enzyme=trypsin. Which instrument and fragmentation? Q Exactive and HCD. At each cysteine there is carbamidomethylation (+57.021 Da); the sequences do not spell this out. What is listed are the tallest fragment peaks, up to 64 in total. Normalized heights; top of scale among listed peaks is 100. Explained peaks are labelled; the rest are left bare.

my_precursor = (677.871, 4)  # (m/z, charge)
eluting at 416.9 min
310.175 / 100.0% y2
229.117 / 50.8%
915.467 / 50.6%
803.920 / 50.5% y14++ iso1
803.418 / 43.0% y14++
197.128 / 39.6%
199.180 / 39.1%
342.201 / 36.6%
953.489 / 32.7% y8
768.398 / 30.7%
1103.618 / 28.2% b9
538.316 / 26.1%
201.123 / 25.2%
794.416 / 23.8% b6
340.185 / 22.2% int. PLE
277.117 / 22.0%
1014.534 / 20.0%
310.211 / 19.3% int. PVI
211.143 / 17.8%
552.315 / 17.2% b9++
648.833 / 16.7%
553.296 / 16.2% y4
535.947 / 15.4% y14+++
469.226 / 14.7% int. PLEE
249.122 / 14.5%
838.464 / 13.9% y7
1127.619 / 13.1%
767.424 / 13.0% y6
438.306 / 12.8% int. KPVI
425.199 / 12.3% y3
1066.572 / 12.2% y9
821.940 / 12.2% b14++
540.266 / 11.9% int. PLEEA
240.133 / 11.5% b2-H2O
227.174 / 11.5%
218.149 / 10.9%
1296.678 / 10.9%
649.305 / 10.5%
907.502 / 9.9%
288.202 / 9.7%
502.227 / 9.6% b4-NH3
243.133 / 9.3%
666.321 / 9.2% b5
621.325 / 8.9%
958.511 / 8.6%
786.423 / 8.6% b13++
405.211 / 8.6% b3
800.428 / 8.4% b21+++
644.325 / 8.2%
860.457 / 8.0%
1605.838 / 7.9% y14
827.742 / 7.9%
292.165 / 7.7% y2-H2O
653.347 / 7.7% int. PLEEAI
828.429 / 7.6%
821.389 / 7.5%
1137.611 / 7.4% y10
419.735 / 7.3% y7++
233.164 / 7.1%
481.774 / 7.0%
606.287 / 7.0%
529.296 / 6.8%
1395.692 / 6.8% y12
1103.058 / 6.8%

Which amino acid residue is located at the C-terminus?
Lysine, K.

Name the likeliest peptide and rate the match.
KEFNFKPVIPLEEAIDATIKDYK
How sure: 0.99

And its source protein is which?
Sterol-4-alpha-carboxylate 3-dehydrogenase, decarboxylating (TRIADDRAFT_56172, B3RXD7, Trichoplax adhaerens), residues 316 to 338.

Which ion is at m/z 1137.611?
The ion y10 accounts for m/z 1137.611: the last 10 residues (AIDATIKDYK), charge 1+.

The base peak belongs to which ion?
Ion: y2. m/z: 310.175. Corresponds to the last 2 residues (YK), charge 1+.